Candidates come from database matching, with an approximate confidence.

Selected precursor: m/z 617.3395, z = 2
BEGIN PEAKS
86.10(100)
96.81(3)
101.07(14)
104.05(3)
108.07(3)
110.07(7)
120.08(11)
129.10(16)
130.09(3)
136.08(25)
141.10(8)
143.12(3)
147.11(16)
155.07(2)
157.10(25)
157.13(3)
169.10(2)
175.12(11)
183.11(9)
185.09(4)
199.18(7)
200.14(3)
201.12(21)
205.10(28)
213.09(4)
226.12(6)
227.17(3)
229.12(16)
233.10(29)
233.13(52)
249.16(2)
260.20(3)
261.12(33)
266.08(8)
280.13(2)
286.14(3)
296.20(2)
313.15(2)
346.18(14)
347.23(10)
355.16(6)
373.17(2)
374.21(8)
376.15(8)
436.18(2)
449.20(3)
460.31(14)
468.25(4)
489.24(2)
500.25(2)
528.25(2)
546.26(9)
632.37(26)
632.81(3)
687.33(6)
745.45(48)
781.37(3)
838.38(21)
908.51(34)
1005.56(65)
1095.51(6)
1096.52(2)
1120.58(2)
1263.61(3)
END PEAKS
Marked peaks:
86.10 → L/I immonium
1005.56 → y9
233.13 → internal-PY-CO
745.45 → y7
908.51 → y8
261.12 → internal-PY
136.08 → Y immonium
201.12 → a2
229.12 → b2
129.10 → y1-H2O
147.11 → y1
460.31 → y4
347.23 → y3
546.26 → internal-PYLGD
376.15 → internal-DPY
374.21 → internal-PYL
185.09 → internal-DP-CO
213.09 → internal-DP
130.09 → y1-NH3
449.20 → internal-YLGD
260.20 → y2
286.14 → internal-LGD
373.17 → internal-GDIS
489.24 → b4
Likeliest peptide: IDPYLGDISLK [near certain, 99%]
PTMs: none; Chemical formula: C57H92N12O18; Precursor mass error: -0.7 ppm; Intensity explained: 62%; Backbone bonds with an ion: 7 of 10; From protein: Protocadherin Fat 2 (FAT2, Q9NYQ8); Species: Homo sapiens; Order not shown by the fragments: I1-D2, L5-D7

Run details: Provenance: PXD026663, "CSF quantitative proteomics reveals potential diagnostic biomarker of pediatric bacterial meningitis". The sample was sourced from Homo sapiens. Recorded for this sample: material: cerebrospinal fluid. Protease used: trypsin. These spectra were measured on Q Exactive. Fragment m/z values are singly charged equivalents where a charge could be assigned, and as recorded otherwise.